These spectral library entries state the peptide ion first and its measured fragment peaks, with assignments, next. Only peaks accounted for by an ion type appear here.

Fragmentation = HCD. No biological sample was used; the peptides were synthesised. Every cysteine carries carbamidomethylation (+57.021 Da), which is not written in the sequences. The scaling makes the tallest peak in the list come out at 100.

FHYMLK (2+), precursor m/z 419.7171
110.071 <47.2%> H immonium
120.081 <100.0%> F immonium
129.102 <89.1%> y1-H2O
130.086 <54.2%> y1-NH3
136.076 <33.5%> Y immonium
147.113 <65.3%> y1
242.184 <4.0%> y2-H2O
257.139 <17.8%> a2
260.197 <27.6%> y2
285.134 <66.5%> b2
346.183 <14.2%> y5^2+
432.168 <14.0%> internal HYM
448.197 <56.7%> b3
545.253 <5.3%> internal HYML
554.303 <11.6%> y4
ID confidence: high

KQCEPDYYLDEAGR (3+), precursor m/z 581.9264
136.076 <58.3%> Y immonium
175.119 <1.5%> y1
201.123 <1.0%> internal LD-CO
213.087 <4.6%> internal PD
229.118 <3.1%> internal LD
232.140 <5.0%> y2
245.077 <1.4%> internal DE
249.160 <3.9%> internal YL-CO
274.127 <1.8%> y5^2+
277.155 <2.8%> internal YL
290.080 <1.1%> internal CE
299.139 <2.5%> internal YY-CO
303.177 <12.2%> y3
321.664 <1.3%> y6-H2O^2+
327.134 <1.8%> internal YY
330.669 <11.4%> y6^2+
376.150 <2.3%> internal PDY
379.661 <2.5%> b6^2+
392.182 <2.0%> internal YLD
412.201 <7.1%> y7^2+
414.210 <1.7%> y4-H2O
417.192 <1.5%> b3
432.220 <21.1%> y4
461.192 <10.8%> b7^2+
493.733 <2.5%> y8^2+
533.720 <1.9%> b8-H2O^2+
534.215 <2.2%> b8-NH3^2+
539.214 <2.1%> internal PDYY
542.724 <16.9%> b8^2+
546.234 <12.2%> b4
547.247 <100.0%> y5
599.266 <6.9%> b9^2+
599.770 <8.4%> y10^2+
642.322 <1.8%> y6-H2O
652.299 <1.5%> internal PDYYL
656.780 <1.6%> b10^2+
660.331 <63.9%> y6
758.314 <25.1%> b6
767.322 <1.4%> internal PDYYLD
823.395 <18.4%> y7
903.368 <1.5%> b7-H2O
904.357 <1.2%> b7-NH3
921.377 <43.3%> b7
986.457 <2.5%> y8
1066.431 <2.3%> b8-H2O
1084.441 <28.4%> b8
1197.521 <1.5%> b9
ID confidence: very high

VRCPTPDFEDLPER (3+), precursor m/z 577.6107
120.081 <15.9%> b2-NH3^2+
175.119 <3.5%> y1
201.110 <7.9%> y3^2+
213.087 <13.4%> internal PD
256.177 <4.4%> b2
257.653 <2.9%> y4^2+
277.116 <5.7%> internal FE
298.652 <8.2%> b5-H2O^2+
307.658 <35.1%> b5^2+
356.183 <3.8%> b6^2+
360.156 <3.3%> internal PDF
379.688 <4.5%> y6^2+
401.215 <86.7%> y3
404.692 <4.3%> b7-H2O^2+
413.698 <15.1%> b7^2+
416.208 <6.3%> b3
453.222 <21.4%> y7^2+
478.224 <7.4%> b8-H2O^2+
487.233 <42.6%> b8^2+
489.200 <4.8%> internal PDFE
514.300 <27.3%> y4
542.748 <14.6%> b9-H2O^2+
550.258 <11.5%> y9-H2O^2+
551.754 <47.0%> b9^2+
559.262 <100.0%> y9^2+
571.608 <26.3%> prec-H2O^3+
596.295 <3.8%> b5-H2O
600.262 <7.4%> b10-H2O^2+
604.226 <7.4%> internal PDFED
609.267 <40.7%> b10^2+
614.309 <89.0%> b5
629.326 <83.4%> y5
656.804 <5.9%> b11-H2O^2+
665.809 <21.1%> b11^2+
758.369 <34.7%> y6
826.389 <26.4%> b7
905.438 <14.4%> y7
973.458 <10.8%> b8
1020.466 <6.3%> y8
1117.518 <18.4%> y9
1217.528 <8.1%> b10
ID confidence: very high

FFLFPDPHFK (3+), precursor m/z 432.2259
120.081 <100.0%> F immonium
129.102 <2.2%> y1-H2O
147.112 <2.3%> y1
185.092 <2.3%> internal PD-CO
213.087 <7.6%> internal PD
216.122 <1.3%> y3^2+
217.133 <1.7%> internal FP-CO
233.165 <39.7%> internal FL-CO
235.119 <10.4%> internal PH
245.127 <2.1%> internal FP
261.160 <21.1%> internal FL
264.650 <27.6%> y4^2+
267.149 <48.0%> a2
285.134 <3.1%> internal HF
294.180 <6.9%> y2
295.144 <23.1%> b2
350.145 <1.1%> internal DPH
360.155 <4.7%> internal FPD
361.686 <1.8%> y6-H2O^2+
370.689 <35.6%> y6^2+
382.189 <2.2%> internal PHF
408.227 <11.1%> b3
413.227 <1.1%> y3-H2O
444.223 <12.0%> y7^2+
447.199 <3.3%> internal PDPH
510.281 <1.9%> y4-H2O
527.304 <1.8%> a4
528.293 <53.9%> y4
555.294 <1.3%> b4
643.319 <5.0%> y5
740.372 <40.2%> y6
887.440 <6.0%> y7
ID confidence: very high

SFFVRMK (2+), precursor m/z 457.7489
112.087 <1.4%> R-NH3 immonium
120.081 <39.2%> F immonium
129.102 <7.8%> y1-H2O
130.086 <3.4%> y1-NH3
147.113 <3.7%> y1
207.113 <100.0%> a2
219.149 <4.7%> internal FV-CO
235.108 <9.4%> b2
247.144 <2.5%> internal FV
256.178 <1.5%> internal VR
267.148 <4.1%> internal FF-CO
278.154 <3.1%> y2
295.144 <1.1%> internal FF
340.699 <4.7%> y5^2+
382.175 <1.0%> b3
403.245 <8.2%> internal FVR
414.234 <2.0%> y6^2+
417.227 <4.6%> y3-NH3
434.254 <7.6%> y3
515.312 <1.5%> y4-H2O
516.297 <4.7%> y4-NH3
533.323 <24.5%> y4
637.346 <1.6%> b5
663.364 <9.6%> y5-NH3
680.391 <63.3%> y5
827.457 <2.9%> y6
ID confidence: very high

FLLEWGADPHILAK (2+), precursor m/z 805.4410
120.081 <11.0%> F immonium
129.102 <15.7%> y1-H2O
147.113 <23.5%> y1
218.150 <17.0%> y2
233.165 <32.1%> a2
243.134 <16.2%> internal LE
261.160 <73.6%> b2
331.234 <21.5%> y3
374.243 <31.4%> b3
429.215 <9.2%> internal LEW
475.293 <9.8%> a4
503.287 <38.2%> b4
554.300 <17.5%> y10^2+
609.818 <12.4%> y11-H2O^2+
661.369 <15.5%> a5
675.364 <51.5%> y12^2+
678.429 <69.0%> y6
689.365 <17.7%> b5
793.458 <19.8%> y7
864.493 <25.5%> y8
921.514 <100.0%> y9
932.449 <18.3%> b8
1107.595 <98.0%> y10
1236.636 <41.2%> y11
1279.654 <14.2%> b11
1349.714 <16.5%> y12
1392.738 <9.9%> b12
ID confidence: very high